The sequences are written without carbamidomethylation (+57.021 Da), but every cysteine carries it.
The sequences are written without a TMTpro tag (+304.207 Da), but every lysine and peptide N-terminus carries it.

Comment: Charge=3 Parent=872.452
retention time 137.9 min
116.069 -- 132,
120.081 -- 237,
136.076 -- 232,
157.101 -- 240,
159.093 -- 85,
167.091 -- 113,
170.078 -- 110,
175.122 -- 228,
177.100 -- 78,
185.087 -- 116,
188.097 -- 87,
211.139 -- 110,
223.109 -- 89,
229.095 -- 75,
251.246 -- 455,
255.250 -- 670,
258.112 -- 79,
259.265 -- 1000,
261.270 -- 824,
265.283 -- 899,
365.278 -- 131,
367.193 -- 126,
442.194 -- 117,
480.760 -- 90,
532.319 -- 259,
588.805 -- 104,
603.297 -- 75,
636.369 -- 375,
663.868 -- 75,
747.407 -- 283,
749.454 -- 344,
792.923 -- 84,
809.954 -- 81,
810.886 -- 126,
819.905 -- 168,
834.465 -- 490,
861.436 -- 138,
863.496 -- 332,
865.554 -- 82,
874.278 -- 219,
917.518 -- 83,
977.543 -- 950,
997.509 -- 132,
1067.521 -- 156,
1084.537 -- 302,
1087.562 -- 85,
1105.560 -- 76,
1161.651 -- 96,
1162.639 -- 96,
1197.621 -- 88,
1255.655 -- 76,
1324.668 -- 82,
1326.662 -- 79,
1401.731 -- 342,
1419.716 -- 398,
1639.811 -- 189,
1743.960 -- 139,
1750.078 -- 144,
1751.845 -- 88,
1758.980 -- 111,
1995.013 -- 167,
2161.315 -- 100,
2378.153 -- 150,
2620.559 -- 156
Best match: ISMINNPSQEISYSNTPIFR (almost certain, 99%)
Chemical formula: C109[13C]7H184N28[15N]2O36S | Backbone bonds with an ion: 11 of 19 | Neutral mass: 2614.334 Da | Order not fixed by the main ion series: I1-M3, P7-Q9, Y13-S14, N15-T16, P17-F19
Marked peaks:
116.069 -- 132 (unknown),
120.081 -- 237 (Imm-F),
136.076 -- 232 (Imm-Y),
157.101 -- 240 (unknown),
159.093 -- 85 (unknown),
167.091 -- 113 (unknown),
170.078 -- 110 (unknown),
175.122 -- 228 (y1),
177.100 -- 78 (unknown),
185.087 -- 116 (unknown),
188.097 -- 87 (unknown),
211.139 -- 110 (unknown),
223.109 -- 89 (unknown),
229.095 -- 75 (unknown),
251.246 -- 455 (unknown),
255.250 -- 670 (unknown),
258.112 -- 79 (unknown),
259.265 -- 1000 (unknown),
261.270 -- 824 (unknown),
265.283 -- 899 (unknown),
365.278 -- 131 (unknown),
367.193 -- 126 (unknown),
442.194 -- 117 (internal PSQE),
480.760 -- 90 (unknown),
532.319 -- 259 (y4),
588.805 -- 104 (unknown),
603.297 -- 75 (unknown),
636.369 -- 375 (b3),
663.868 -- 75 (unknown),
747.407 -- 283 (y6),
749.454 -- 344 (b4),
792.923 -- 84 (unknown),
809.954 -- 81 (unknown),
810.886 -- 126 (unknown),
819.905 -- 168 (y14²⁺),
834.465 -- 490 (unknown),
861.436 -- 138 (unknown),
863.496 -- 332 (b5),
865.554 -- 82 (unknown),
874.278 -- 219 (unknown),
917.518 -- 83 (unknown),
977.543 -- 950 (b6),
997.509 -- 132 (y8),
1067.521 -- 156 (y9-NH3),
1084.537 -- 302 (y9),
1087.562 -- 85 (unknown),
1105.560 -- 76 (unknown),
1161.651 -- 96 (unknown),
1162.639 -- 96 (unknown),
1197.621 -- 88 (y10),
1255.655 -- 76 (unknown),
1324.668 -- 82 (unknown),
1326.662 -- 79 (y11),
1401.731 -- 342 (unknown),
1419.716 -- 398 (unknown),
1639.811 -- 189 (unknown),
1743.960 -- 139 (unknown),
1750.078 -- 144 (unknown),
1751.845 -- 88 (unknown),
1758.980 -- 111 (unknown),
1995.013 -- 167 (unknown),
2161.315 -- 100 (unknown),
2378.153 -- 150 (unknown),
2620.559 -- 156 (unknown)

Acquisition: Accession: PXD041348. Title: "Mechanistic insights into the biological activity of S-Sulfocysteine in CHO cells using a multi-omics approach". Sample source (organism): Cricetulus griseus. Experimental condition: run type: fraction series; strain: CHO-K1 GS; material: cells; extract: tryptic peptides, high pH reversed-phase fraction; fraction: fraction 4. Digest: trypsin. Which instrument? timsTOF Pro.